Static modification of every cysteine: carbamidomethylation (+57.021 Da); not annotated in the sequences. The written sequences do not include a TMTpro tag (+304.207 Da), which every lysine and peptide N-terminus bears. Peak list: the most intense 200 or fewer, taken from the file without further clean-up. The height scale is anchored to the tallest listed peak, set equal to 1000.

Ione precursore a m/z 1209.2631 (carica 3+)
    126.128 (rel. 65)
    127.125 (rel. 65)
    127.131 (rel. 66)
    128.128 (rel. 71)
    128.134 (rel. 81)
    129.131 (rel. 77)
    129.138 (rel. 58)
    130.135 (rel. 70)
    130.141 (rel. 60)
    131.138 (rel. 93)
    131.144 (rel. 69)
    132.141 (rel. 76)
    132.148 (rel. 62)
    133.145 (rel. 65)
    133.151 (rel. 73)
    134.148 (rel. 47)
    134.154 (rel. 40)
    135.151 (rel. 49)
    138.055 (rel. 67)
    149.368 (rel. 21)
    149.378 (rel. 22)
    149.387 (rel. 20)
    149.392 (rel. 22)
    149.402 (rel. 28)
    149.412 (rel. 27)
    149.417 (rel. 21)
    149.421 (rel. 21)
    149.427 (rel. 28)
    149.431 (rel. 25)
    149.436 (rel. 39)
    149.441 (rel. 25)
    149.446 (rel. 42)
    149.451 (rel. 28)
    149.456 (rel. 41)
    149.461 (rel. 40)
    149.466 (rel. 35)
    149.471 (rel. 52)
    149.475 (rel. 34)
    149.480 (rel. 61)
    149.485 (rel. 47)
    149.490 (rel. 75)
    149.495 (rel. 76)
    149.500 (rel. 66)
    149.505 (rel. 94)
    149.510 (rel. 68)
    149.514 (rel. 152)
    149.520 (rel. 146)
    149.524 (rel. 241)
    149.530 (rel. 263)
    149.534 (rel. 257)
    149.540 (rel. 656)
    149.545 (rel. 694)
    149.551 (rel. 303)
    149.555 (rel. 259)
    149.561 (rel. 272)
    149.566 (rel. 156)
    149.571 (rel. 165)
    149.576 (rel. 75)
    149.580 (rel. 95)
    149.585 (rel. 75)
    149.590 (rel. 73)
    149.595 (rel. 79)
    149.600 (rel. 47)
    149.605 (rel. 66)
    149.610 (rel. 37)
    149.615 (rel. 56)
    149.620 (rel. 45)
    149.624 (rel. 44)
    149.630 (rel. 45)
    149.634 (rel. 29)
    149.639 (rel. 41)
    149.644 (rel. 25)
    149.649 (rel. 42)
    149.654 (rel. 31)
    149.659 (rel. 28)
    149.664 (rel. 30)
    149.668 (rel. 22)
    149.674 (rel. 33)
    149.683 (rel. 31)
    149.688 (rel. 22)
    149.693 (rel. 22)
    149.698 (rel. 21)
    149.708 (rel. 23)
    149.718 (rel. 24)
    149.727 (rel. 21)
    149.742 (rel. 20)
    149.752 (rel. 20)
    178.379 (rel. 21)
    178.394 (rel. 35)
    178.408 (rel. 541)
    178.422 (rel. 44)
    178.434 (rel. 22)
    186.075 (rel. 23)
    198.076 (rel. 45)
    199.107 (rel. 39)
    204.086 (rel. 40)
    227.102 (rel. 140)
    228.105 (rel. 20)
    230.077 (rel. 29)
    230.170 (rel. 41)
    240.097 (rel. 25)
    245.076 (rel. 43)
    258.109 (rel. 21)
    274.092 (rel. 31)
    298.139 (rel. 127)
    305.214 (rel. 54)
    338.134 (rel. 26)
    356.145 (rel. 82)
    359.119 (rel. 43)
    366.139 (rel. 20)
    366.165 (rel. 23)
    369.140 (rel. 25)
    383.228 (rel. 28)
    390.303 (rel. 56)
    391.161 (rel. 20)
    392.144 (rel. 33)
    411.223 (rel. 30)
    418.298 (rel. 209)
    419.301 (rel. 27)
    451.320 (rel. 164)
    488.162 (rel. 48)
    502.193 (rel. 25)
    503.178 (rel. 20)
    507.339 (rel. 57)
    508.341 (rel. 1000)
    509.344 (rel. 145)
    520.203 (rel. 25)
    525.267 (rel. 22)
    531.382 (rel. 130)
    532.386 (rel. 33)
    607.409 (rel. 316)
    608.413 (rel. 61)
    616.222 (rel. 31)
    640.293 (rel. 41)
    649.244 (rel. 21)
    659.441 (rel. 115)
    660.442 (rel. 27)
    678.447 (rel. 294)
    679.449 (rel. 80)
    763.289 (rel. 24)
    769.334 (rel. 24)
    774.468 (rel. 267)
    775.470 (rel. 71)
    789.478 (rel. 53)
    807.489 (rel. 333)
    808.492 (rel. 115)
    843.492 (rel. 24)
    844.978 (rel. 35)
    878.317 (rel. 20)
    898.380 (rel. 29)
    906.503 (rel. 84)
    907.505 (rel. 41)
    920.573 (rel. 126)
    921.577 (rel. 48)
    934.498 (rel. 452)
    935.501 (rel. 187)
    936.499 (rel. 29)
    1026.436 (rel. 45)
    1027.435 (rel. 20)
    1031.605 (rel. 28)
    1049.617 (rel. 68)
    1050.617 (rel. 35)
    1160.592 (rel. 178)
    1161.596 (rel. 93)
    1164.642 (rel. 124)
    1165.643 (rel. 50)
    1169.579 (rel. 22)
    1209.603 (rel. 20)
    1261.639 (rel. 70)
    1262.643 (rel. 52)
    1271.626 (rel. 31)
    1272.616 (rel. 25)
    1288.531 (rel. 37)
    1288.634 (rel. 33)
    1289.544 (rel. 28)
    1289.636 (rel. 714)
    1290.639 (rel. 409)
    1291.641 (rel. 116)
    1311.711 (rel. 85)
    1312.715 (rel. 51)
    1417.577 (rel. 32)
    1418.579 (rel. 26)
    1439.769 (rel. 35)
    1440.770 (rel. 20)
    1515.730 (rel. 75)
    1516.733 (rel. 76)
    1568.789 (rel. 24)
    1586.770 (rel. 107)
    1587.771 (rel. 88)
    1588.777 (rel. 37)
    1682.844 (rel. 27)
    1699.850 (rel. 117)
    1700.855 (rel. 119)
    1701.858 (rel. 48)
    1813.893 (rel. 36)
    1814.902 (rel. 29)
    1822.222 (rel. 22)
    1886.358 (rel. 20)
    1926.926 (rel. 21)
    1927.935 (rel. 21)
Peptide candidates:
1. ILQDCPEEPEAINDEEQFDEIEAVGK - almost certain
Mods: only the fixed ones
Elemental formula: C144[13C]14H247N33[15N]4O57S
Monoisotopic mass: 3624.7638 Da
Error: +1.0 ppm
Share of listed intensity explained: 56%
Source protein: SEC14 domain and spectrin repeat-containing protein 1 (SESTD1, Q86VW0)
Location: 614-639
Neutral mass: 3624.767 Da
Stretches of unproven order: P6-E7, P9-E10, D14-E16
What each peak is:
451.32 → y1
508.34 → y2
607.41 → y3
678.45 → y4
807.49 → y5
920.57 → y6
1049.62 → y7
1164.64 → y8
1311.71 → y9
1439.77 → y10
1926.93 → y14
418.30 → b1
531.38 → b2
659.44 → b3
774.47 → b4
934.50 → b5
1160.59 → b7
1289.64 → b8
1515.73 → b10
1586.77 → b11
1699.85 → b12
1813.89 → b13
789.48 → y5-H2O
1031.61 → y7-H2O
1271.63 → b8-H2O
390.30 → a1
906.50 → a5
1261.64 → a8
199.11 → int(PE-CO)
227.10 → int(PE)
230.08 → int(ND)
240.10 → int(EQ-H2O)
245.08 → int(DE)
258.11 → int(EQ)
298.14 → int(PEA)
338.13 → int(PEE-H2O)
356.15 → int(PEE)
359.12 → int(NDE)
391.16 → int(QFD)
392.14 → int(FDE)
411.22 → int(PEAI)
488.16 → int(NDEE)
520.20 → int(EQFD)
525.27 → int(PEAIN)
640.29 → int(PEAIND)
305.21 → intact tag
126.13 → reporter
127.13 → reporter
127.13 → reporter
128.13 → reporter
128.13 → reporter
129.13 → reporter
129.14 → reporter
130.14 → reporter
130.14 → reporter
131.14 → reporter
131.14 → reporter
132.14 → reporter
132.15 → reporter
133.15 → reporter
133.15 → reporter
134.15 → reporter
134.15 → reporter
135.15 → reporter
228.11 → int(PE) iso1
419.30 → b1 iso1
509.34 → y2 iso1
532.39 → b2 iso1
608.41 → y3 iso1
660.44 → b3 iso1
679.45 → y4 iso1
775.47 → b4 iso1
808.49 → y5 iso1
907.51 → a5 iso1
921.58 → y6 iso1
935.50 → b5 iso1
936.50 → b5 iso2
1050.62 → y7 iso1
1161.60 → b7 iso1
1165.64 → y8 iso1
1262.64 → a8 iso1
1290.64 → b8 iso1
1291.64 → b8 iso2
1312.72 → y9 iso1
1440.77 → y10 iso1
1516.73 → b10 iso1
1587.77 → b11 iso1
1588.78 → b11 iso2
1700.86 → b12 iso1
1701.86 → b12 iso2
1814.90 → b13 iso1
1927.94 → y14 iso1

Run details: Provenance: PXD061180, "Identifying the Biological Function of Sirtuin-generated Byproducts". Species sampled: Homo sapiens. Sample conditions: strain: HCT116; material: cell lysate; extract: soluble fraction after 48-58 °C heat gradient; multiplexed treatments: water control, O-acetyl-ADP-ribose, ADP-ribose, nicotinamide, NAD, AMP (1 mM each). The digest was prepared with trypsin. Fragmentation: HCD; instrument: Orbitrap Fusion Lumos.